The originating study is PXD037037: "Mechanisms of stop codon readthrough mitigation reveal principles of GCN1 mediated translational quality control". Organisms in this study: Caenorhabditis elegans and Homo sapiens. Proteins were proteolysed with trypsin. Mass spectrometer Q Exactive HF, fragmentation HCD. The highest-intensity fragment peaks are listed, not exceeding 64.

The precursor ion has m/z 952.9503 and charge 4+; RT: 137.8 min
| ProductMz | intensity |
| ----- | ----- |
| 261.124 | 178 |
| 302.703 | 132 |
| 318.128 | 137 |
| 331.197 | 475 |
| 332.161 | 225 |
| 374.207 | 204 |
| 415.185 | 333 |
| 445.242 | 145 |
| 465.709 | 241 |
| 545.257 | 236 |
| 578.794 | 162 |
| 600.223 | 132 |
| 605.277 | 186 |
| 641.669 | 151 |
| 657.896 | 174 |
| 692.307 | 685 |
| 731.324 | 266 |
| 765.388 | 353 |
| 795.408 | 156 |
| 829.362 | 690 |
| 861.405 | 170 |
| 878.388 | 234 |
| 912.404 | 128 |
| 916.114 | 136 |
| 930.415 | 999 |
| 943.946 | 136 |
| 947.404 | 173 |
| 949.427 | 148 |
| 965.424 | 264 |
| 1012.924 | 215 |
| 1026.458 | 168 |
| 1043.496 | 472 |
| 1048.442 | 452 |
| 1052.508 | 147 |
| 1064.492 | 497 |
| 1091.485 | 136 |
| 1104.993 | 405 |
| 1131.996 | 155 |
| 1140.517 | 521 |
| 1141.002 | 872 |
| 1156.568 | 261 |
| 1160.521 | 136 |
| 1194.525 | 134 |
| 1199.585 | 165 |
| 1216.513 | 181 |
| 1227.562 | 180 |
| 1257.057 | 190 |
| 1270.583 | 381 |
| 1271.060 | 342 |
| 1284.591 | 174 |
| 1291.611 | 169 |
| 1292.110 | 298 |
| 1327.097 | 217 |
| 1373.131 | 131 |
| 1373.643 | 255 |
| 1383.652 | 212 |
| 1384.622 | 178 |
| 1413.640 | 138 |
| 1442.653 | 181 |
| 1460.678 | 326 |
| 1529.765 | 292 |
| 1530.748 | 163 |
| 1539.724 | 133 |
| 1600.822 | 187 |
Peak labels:
331.197: y3
445.242: y4
605.277: y5
692.307: y6
829.362: y7
415.185: y7^2
930.415: y8
465.709: y8^2
1043.496: y9
1156.568: y10
578.794: y10^2
1529.765: y13
765.388: y13^2
1600.822: y14
1291.611: y23^2
861.405: y23^3
1373.131: y24^2
1539.724: y27^2
545.257: b5
731.324: b7
878.388: b8
965.424: b9
1064.492: b10
1227.562: b11
1284.591: b12
1413.640: b13
1012.924: b18^2
1048.442: b19^2
1104.993: b20^2
1140.517: b21^2
1270.583: b23^2
1327.097: b24^2
1383.652: b25^2
912.404: y8-H2O
1026.458: y9-NH3
1530.748: y27-H2O^2
947.404: b9-H2O
1131.996: b21-NH3^2
261.124: PY internal
332.161: APY internal
374.207: PYL internal
1292.110: y23^2 13C
1373.643: y24^2 13C
Best hit: KTDAEGEFSVYGEEDETHAIAPYLLITHSC[Carbamidomethyl]NPSK - very high
Elemental formula: C166H250N42O59S
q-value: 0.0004
Organism: Caenorhabditis elegans
Precursor neutral mass: 3807.772 Da
Order not shown by the fragments: K1-E5, G6-E7, E14-H18, P22-Y23, P32-K34